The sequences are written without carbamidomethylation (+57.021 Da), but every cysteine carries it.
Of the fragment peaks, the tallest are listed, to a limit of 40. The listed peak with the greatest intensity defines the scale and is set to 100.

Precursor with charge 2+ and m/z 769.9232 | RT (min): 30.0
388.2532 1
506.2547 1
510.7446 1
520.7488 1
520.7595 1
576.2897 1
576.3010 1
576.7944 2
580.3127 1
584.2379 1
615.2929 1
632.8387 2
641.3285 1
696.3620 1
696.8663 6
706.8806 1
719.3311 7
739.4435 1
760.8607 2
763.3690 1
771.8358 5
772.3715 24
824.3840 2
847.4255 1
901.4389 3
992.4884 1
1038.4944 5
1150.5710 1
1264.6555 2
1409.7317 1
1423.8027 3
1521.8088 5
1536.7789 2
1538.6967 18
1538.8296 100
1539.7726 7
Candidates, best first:
1. DLNRDSVTHIIQK [90%]
Calculated mass: 1537.8213 Da
Backbone bonds with an ion: 7 of 12
Residues the ladder does not order: L2-V7
Annotated peaks:
388.2532  y3
510.7446  b9-H2O++
576.2897  b10++
632.8387  b11++
696.8663  b12++
739.4435  y6
901.4389  b8
1038.4944  b9
1264.6555  b11
1423.8027  y12
1538.8296  prec

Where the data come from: Sample organism: Chryseobacterium nematophagum. The sample: material: culture supernatant (secreted proteins); time: overnight culture; extract: TCA precipitation. Protease for the digest: trypsin. Instrument used: timsTOF HT.